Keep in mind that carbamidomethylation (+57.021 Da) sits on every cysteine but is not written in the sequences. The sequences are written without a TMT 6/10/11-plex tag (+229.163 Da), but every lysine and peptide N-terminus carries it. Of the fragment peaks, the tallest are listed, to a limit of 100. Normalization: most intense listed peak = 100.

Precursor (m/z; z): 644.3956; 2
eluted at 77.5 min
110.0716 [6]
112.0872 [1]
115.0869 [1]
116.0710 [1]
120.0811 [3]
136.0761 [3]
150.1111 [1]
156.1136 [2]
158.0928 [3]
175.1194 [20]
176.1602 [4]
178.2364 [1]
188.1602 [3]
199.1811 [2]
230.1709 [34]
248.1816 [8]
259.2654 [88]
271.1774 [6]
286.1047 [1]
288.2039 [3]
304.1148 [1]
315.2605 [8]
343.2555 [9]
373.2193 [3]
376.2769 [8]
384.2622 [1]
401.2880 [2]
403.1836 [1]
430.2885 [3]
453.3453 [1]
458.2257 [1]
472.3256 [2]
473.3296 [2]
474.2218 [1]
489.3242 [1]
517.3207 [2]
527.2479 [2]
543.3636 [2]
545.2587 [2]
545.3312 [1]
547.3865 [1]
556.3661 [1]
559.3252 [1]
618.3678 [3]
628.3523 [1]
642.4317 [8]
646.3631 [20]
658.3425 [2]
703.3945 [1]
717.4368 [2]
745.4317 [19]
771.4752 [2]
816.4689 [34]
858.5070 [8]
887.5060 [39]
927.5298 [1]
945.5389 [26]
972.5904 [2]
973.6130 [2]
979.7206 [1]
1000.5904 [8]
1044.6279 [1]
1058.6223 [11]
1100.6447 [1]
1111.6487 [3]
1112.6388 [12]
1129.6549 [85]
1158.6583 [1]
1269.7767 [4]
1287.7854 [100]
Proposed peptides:
#1 LSSEVAAILR (0.99)
PTMs: only the fixed ones
Formula: C54[13C]4H103N14[15N]O17
Calculated monoisotopic mass: 1286.7761 Da
Error: +0.4 ppm
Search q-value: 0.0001
Protein match: Large ribosomal subunit protein uL13 (rplM, P70974)
Species: Bacillus subtilis
Order taken from the database: none
Peak annotations: 112.0872 (imm. R-NH3), 158.0928 (y1-NH3+), 175.1194 (y1+), 230.1709 (intact tag), 271.1774 (y2-NH3+), 286.1047 (int SSE-H2O), 288.2039 (y2+), 304.1148 (int SSE), 315.2605 (a1+), 343.2555 (b1+), 384.2622 (y3-NH3+), 401.2880 (y3+), 403.1836 (int SSEV), 430.2885 (b2+), 472.3256 (y4+), 489.3242 (a3+), 517.3207 (b3+), 543.3636 (y5+), 618.3678 (a4+), 628.3523 (b4-H2O+), 642.4317 (y6+), 646.3631 (b4+), 717.4368 (a5+), 745.4317 (b5+), 771.4752 (y7+), 816.4689 (b6+), 858.5070 (y8+), 887.5060 (b7+), 927.5298 (y9-H2O+), 945.5389 (y9+), 972.5904 (a8+), 1000.5904 (b8+), 1287.7854 (precursor+)

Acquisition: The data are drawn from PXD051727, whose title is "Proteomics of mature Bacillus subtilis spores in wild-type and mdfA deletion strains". Species of origin: Bacillus subtilis PY79. Experimental condition: strain: PY79; material: mature spores; extract: high pH reversed-phase peptide fraction; fraction: 5. Protease: trypsin. Instrument of acquisition: Orbitrap Fusion.